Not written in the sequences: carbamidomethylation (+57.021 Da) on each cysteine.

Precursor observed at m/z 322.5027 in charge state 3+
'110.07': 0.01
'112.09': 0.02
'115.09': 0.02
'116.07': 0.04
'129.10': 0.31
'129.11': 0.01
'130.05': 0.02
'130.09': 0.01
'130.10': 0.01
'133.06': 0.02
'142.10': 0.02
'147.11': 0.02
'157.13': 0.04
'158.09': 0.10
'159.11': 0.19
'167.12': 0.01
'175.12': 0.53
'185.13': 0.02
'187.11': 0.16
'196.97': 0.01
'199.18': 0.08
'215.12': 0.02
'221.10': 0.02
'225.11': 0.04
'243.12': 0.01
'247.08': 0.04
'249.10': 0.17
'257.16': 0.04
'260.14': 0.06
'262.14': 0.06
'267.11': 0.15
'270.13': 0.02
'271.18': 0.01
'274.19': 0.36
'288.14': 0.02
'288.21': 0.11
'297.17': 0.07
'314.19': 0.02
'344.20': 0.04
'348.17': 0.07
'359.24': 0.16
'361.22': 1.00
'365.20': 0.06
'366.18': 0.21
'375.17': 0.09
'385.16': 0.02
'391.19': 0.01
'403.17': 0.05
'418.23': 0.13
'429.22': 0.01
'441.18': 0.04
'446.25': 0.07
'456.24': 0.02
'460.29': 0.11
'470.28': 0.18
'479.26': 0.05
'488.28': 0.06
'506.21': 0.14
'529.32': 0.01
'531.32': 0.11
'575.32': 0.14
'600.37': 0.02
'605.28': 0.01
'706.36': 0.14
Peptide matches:
1. MKMDVSVR, probability 0.99
Elemental formula: C39H72N12O12S2
Calculated monoisotopic mass: 964.4834 Da
Precursor error: +3.0 ppm
Intensity explained: 55%
Organism: Homo sapiens
Residues whose order the peaks leave open: M1-K2
What each peak is:
'110.07': 0.01 (unassigned)
'112.09': 0.02 (imm. R-NH3)
'115.09': 0.02 (unassigned)
'116.07': 0.04 (unassigned)
'129.10': 0.31 (unassigned)
'129.11': 0.01 (unassigned)
'130.05': 0.02 (unassigned)
'130.09': 0.01 (unassigned)
'130.10': 0.01 (unassigned)
'133.06': 0.02 (unassigned)
'142.10': 0.02 (unassigned)
'147.11': 0.02 (unassigned)
'157.13': 0.04 (unassigned)
'158.09': 0.10 (y1-NH3)
'159.11': 0.19 (internal VS-CO)
'167.12': 0.01 (unassigned)
'175.12': 0.53 (y1)
'185.13': 0.02 (unassigned)
'187.11': 0.16 (internal VS)
'196.97': 0.01 (unassigned)
'199.18': 0.08 (unassigned)
'215.12': 0.02 (unassigned)
'221.10': 0.02 (unassigned)
'225.11': 0.04 (unassigned)
'243.12': 0.01 (b2-NH3)
'247.08': 0.04 (internal MD)
'249.10': 0.17 (unassigned)
'257.16': 0.04 (y2-NH3)
'260.14': 0.06 (b2)
'262.14': 0.06 (unassigned)
'267.11': 0.15 (unassigned)
'270.13': 0.02 (unassigned)
'271.18': 0.01 (unassigned)
'274.19': 0.36 (y2)
'288.14': 0.02 (unassigned)
'288.21': 0.11 (unassigned)
'297.17': 0.07 (unassigned)
'314.19': 0.02 (unassigned)
'344.20': 0.04 (y3-NH3)
'348.17': 0.07 (unassigned)
'359.24': 0.16 (unassigned)
'361.22': 1.00 (y3)
'365.20': 0.06 (unassigned)
'366.18': 0.21 (unassigned)
'375.17': 0.09 (internal KMD)
'385.16': 0.02 (unassigned)
'391.19': 0.01 (b3)
'403.17': 0.05 (unassigned)
'418.23': 0.13 (unassigned)
'429.22': 0.01 (unassigned)
'441.18': 0.04 (unassigned)
'446.25': 0.07 (unassigned)
'456.24': 0.02 (unassigned)
'460.29': 0.11 (y4)
'470.28': 0.18 (unassigned)
'479.26': 0.05 (unassigned)
'488.28': 0.06 (unassigned)
'506.21': 0.14 (b4)
'529.32': 0.01 (unassigned)
'531.32': 0.11 (unassigned)
'575.32': 0.14 (y5)
'600.37': 0.02 (unassigned)
'605.28': 0.01 (b5)
'706.36': 0.14 (y6)

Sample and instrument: Species: Homo sapiens. The protease used was trypsin. Fragmentation mode: HCD.